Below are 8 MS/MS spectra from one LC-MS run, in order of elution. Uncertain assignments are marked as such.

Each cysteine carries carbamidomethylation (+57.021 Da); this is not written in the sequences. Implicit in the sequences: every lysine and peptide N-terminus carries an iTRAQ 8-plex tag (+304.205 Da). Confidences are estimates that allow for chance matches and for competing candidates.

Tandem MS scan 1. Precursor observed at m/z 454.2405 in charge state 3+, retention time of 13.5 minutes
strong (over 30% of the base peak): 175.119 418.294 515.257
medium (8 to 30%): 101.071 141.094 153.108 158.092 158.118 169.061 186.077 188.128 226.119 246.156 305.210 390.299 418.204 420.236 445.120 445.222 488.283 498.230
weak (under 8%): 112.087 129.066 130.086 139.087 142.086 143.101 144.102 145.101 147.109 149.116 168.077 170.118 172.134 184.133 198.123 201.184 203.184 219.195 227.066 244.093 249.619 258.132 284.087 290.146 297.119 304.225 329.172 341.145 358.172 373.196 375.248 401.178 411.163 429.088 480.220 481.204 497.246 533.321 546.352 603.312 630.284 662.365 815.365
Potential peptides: {"IQGQDPQDR": "99%"}
Peak annotations:
m/z 101.071: imm Q
m/z 112.087: imm R-NH3
m/z 158.092: y1-NH3+
m/z 175.119: y1+
m/z 198.123: internal-PQ-CO
m/z 226.119: internal-PQ
m/z 244.093: internal-QD
m/z 249.619: y4-NH3++
m/z 258.132: y4++
m/z 290.146: y2+
m/z 305.210: cleaved tag
m/z 341.145: internal-QDP
m/z 390.299: a1+
m/z 401.178: y3-NH3+
m/z 418.204: y3+
m/z 418.294: b1+
m/z 497.246: y4-H2O+
m/z 498.230: y4-NH3+
m/z 515.257: y4+
m/z 546.352: b2+
m/z 630.284: y5+
m/z 815.365: y7+

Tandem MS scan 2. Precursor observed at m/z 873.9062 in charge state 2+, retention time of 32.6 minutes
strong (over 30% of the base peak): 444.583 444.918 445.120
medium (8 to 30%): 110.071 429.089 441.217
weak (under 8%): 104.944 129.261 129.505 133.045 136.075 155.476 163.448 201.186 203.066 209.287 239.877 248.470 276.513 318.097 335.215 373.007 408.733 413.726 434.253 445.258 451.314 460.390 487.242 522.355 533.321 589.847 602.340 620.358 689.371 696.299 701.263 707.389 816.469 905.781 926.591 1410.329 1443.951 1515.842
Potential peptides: not identified

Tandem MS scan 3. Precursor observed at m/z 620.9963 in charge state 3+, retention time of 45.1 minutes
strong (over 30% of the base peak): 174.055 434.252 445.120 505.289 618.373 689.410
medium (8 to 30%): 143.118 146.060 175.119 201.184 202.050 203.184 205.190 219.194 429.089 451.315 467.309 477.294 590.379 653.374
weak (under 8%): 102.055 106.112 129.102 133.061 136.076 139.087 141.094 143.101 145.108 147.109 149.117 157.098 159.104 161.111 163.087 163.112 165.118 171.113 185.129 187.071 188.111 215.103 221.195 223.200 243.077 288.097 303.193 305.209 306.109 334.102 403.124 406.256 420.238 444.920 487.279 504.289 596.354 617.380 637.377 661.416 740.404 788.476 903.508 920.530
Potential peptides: unknown

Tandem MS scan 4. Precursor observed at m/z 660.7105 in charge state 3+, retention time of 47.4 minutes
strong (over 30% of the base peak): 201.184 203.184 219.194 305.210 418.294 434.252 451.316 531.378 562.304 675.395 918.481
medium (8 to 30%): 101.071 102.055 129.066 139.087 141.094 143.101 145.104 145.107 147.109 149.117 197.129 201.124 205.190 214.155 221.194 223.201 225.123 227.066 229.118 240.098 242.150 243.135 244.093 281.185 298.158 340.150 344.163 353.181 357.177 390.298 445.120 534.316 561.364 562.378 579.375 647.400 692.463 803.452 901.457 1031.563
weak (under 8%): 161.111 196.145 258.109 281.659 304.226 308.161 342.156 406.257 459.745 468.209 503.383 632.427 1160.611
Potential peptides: {"EQLQDLEQLQK": "99%"}
Peak annotations:
m/z 101.071: imm Q
m/z 102.055: imm E
m/z 305.210: cleaved tag
m/z 357.177: internal-LQD
m/z 406.257: a1+
m/z 434.252: b1+
m/z 451.316: y1+
m/z 534.316: a2+
m/z 561.364: y2-H2O+
m/z 579.375: y2+
m/z 647.400: a3+
m/z 675.395: b3+
m/z 692.463: y3+
m/z 803.452: b4+
m/z 901.457: b5-NH3+
m/z 918.481: b5+
m/z 1031.563: b6+
m/z 1160.611: b7+

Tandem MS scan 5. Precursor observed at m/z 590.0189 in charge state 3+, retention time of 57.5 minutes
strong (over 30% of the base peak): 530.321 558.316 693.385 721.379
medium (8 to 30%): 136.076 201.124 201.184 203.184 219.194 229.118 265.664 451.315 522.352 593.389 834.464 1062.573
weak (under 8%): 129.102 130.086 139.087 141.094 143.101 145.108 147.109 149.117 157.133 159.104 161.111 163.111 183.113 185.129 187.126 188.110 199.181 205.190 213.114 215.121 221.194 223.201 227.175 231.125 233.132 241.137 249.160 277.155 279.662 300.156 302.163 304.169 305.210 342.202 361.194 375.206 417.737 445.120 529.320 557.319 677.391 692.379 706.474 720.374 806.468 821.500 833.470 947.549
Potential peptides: unidentified

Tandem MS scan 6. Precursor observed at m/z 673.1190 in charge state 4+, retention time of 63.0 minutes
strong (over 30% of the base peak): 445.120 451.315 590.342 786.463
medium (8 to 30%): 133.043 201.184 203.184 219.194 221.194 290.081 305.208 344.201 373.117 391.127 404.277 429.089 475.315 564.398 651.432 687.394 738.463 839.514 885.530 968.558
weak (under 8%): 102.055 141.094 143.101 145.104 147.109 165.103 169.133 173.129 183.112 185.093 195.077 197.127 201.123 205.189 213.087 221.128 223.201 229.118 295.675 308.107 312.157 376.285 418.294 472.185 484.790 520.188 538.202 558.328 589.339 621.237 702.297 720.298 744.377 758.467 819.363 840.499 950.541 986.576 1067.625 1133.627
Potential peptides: {"VADPVVTFCETVVETSSLK": "99%"}
Peak annotations:
m/z 102.055: imm E
m/z 133.043: imm C(cam)
m/z 169.133: internal-PV-CO
m/z 173.129: internal-VT-CO
m/z 183.112: internal-VT-H2O
m/z 185.093: internal-DP-CO
m/z 197.127: internal-PV
m/z 201.123: internal-VT
m/z 213.087: internal-DP
m/z 229.118: internal-VE
m/z 290.081: internal-CE
m/z 305.208: cleaved tag
m/z 308.107: internal-FC
m/z 312.157: internal-DPV
m/z 373.117: internal-CET-H2O
m/z 376.285: a1+
m/z 391.127: internal-CET
m/z 404.277: b1+
m/z 451.315: y1+
m/z 475.315: b2+
m/z 538.202: internal-TFCE
m/z 564.398: y2+
m/z 590.342: b3+
m/z 651.432: y3+
m/z 687.394: b4+
m/z 738.463: y4+
m/z 758.467: a5+
m/z 786.463: b5+
m/z 839.514: y5+
m/z 885.530: b6+
m/z 950.541: y6-H2O+
m/z 968.558: y6+
m/z 986.576: b7+
m/z 1067.625: y7+

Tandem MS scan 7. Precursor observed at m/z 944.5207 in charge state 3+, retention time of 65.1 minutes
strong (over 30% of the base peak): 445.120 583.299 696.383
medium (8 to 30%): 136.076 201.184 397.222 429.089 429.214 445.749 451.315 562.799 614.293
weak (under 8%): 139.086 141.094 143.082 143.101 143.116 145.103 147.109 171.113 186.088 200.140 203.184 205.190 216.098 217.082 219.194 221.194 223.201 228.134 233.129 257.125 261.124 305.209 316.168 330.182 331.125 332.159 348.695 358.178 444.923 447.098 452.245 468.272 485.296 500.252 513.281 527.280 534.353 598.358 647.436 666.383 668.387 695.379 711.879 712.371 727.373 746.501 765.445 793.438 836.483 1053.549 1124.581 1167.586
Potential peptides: {"YDLPPYAANIVAVSQDVLM[+15.9949]K": "90%"}
Peak annotations:
m/z 136.076: imm Y
m/z 257.125: internal-AAN
m/z 305.209: cleaved tag
m/z 331.125: internal-SQD
m/z 332.159: internal-PYA
m/z 358.178: internal-PPY
m/z 429.214: internal-PPYA
m/z 451.315: y1+
m/z 468.272: b1+
m/z 500.252: internal-PPYAA
m/z 534.353: y2-CH4SO+
m/z 583.299: b2+
m/z 598.358: y2+
m/z 614.293: internal-PPYAAN
m/z 647.436: y3-CH4SO+
m/z 668.387: a3+
m/z 696.383: b3+
m/z 746.501: y4-CH4SO+
m/z 765.445: a4+
m/z 793.438: b4+
m/z 1053.549: b6+
m/z 1124.581: b7+

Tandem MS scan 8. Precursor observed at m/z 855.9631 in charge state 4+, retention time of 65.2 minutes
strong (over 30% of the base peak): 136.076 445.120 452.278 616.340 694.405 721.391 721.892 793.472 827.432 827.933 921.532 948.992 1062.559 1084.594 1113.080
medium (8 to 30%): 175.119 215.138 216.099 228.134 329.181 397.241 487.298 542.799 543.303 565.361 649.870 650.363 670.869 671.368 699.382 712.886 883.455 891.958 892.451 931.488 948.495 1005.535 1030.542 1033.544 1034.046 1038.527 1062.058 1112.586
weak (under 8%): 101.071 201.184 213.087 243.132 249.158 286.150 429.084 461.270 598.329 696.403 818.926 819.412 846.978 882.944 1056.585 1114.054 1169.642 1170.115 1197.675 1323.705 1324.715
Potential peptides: {"FLEVQYLTGGLIEPDTPGRVSLDEALQR": "99%"}
Peak annotations:
m/z 101.071: imm Q
m/z 136.076: imm Y
m/z 175.119: y1+
m/z 213.087: internal-PD
m/z 215.138: internal-LT
m/z 216.099: internal-TGG
m/z 228.134: internal-VQ
m/z 243.132: internal-LE
m/z 286.150: y2-NH3+
m/z 329.181: internal-LTGG
m/z 452.278: b1+
m/z 487.298: y4+
m/z 565.361: b2+
m/z 598.329: y5-H2O+
m/z 616.340: y5+
m/z 670.869: y12++
m/z 694.405: b3+
m/z 712.886: y13-NH3++
m/z 721.391: y13++
m/z 721.892: y13++ isotope
m/z 793.472: b4+
m/z 818.926: y15-NH3++
m/z 827.432: y15++
m/z 827.933: y15++ isotope
m/z 882.944: y16-H2O++
m/z 883.455: y16-H2O++ isotope
m/z 891.958: y16++
m/z 892.451: y16++ isotope
m/z 921.532: b5+
m/z 931.488: y8+
m/z 948.495: y17++
m/z 948.992: y17++ isotope
m/z 1030.542: y9+
m/z 1033.544: y19++
m/z 1034.046: y19++ isotope
m/z 1062.058: y20++
m/z 1062.559: y20++ isotope
m/z 1084.594: b6+
m/z 1112.586: y21++
m/z 1169.642: y10-NH3+
m/z 1197.675: b7+
m/z 1323.705: y12-NH3+
m/z 1324.715: y12-NH3+ isotope

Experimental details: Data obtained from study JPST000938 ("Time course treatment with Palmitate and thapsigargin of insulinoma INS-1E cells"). In terms of species, the sample is from Rattus rattus. Experimental condition: material: INS-1E insulinoma cells; strain: INS-1E. The proteins had been digested by trypsin. Measured on LTQ Orbitrap Velos (HCD).